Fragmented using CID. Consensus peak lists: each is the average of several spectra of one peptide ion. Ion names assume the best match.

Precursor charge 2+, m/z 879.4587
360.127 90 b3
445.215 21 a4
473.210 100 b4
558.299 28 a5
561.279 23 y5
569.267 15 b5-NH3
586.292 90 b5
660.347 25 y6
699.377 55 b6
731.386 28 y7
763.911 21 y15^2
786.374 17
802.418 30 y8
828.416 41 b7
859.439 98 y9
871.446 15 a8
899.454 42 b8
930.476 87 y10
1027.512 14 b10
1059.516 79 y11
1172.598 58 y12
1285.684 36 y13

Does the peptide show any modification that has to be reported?
Yes. To report: carbamidomethylation on C1.

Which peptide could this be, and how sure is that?
#1 C(cam)AQILLEAGAAVDALDK, probability 99%